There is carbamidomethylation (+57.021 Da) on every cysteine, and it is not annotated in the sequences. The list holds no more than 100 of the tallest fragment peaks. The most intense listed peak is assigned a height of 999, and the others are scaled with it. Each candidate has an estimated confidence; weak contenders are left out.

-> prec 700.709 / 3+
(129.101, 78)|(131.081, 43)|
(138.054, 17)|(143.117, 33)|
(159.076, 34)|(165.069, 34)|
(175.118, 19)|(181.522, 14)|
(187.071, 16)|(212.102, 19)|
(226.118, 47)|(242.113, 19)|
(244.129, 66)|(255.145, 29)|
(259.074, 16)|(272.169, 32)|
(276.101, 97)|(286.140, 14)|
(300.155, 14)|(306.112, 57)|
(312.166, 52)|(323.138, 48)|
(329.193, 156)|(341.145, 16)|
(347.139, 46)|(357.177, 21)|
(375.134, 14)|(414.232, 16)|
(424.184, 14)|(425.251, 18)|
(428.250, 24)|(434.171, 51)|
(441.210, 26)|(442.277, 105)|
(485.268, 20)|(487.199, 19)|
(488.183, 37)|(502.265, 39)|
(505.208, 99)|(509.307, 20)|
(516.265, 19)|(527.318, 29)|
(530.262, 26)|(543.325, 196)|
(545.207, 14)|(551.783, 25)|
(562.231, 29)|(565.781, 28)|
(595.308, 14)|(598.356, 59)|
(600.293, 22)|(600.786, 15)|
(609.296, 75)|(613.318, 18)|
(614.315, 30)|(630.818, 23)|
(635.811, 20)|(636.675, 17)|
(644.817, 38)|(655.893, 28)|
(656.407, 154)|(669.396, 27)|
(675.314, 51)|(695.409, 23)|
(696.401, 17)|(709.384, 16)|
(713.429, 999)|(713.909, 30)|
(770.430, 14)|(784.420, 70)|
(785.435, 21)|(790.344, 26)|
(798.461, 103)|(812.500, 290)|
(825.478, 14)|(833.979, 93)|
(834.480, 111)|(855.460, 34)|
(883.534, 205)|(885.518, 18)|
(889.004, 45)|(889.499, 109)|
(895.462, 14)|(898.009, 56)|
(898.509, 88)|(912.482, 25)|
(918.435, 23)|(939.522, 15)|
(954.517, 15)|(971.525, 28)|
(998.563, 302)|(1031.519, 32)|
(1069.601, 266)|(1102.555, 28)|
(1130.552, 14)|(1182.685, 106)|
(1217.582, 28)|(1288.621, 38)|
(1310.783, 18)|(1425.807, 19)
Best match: SAM(ox)QAGIDKLADAVGLTLGPR, 99%
Modifications: oxidation on M3 | Elemental formula: C89H154N26O30S | Calculated monoisotopic mass: 2099.1045 Da | Backbone bonds with an ion: 19 of 20 | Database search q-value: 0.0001 | Neutral mass: 2099.105 Da | Stretches of unproven order: S1-A2
Fragment annotation: 131.081 [a2+], 159.076 [b2+], 175.118 [y1+], 187.071 [int. AD], 242.113 [b3-CH4SO+], 244.129 [int. DK], 255.145 [y2-NH3+], 272.169 [y2+], 276.101 [int. M(ox)Q], 286.140 [int. GID], 300.155 [int. LAD], 306.112 [b3+], 312.166 [y3-NH3+], 329.193 [y3+], 347.139 [int. AM(ox)Q], 357.177 [int. AGID], 414.232 [int. GIDK], 425.251 [y4-NH3+], 428.250 [int. DKLA], 434.171 [b4+], 441.210 [b5-CH4SO+], 442.277 [y4+], 487.199 [b5-H2O+], 488.183 [b5-NH3+], 505.208 [b5+], 516.265 [b10++], 543.325 [y5+], 545.207 [b6-NH3+], 551.783 [b11++], 562.231 [b6+], 600.293 [b12-H2O++], 600.786 [b12-NH3++], 609.296 [b12++], 635.811 [b13-H2O++], 644.817 [b13++], 655.893 [y13++], 656.407 [y6+], 675.314 [b7+], 696.401 [y7-NH3+], 713.429 [y7+], 790.344 [b8+], 798.461 [y16++], 812.500 [y8+], 833.979 [y17++], 834.480 [y17++ isotope], 883.534 [y9+], 889.004 [y18-H2O++], 889.499 [y18-NH3++], 898.009 [y18++], 898.509 [y18++ isotope], 918.435 [b9+], 939.522 [y19-CH4SO++], 971.525 [y19++], 998.563 [y10+], 1031.519 [b10+], 1069.601 [y11+], 1102.555 [b11+], 1182.685 [y12+], 1217.582 [b12+], 1288.621 [b13+], 1310.783 [y13+], 1425.807 [y14+]

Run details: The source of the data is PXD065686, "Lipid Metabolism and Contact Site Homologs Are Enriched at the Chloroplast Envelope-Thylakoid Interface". The sample was obtained from Lathyrus oleraceus. Cleavage enzyme: trypsin. Note that the instrument was Orbitrap Eclipse.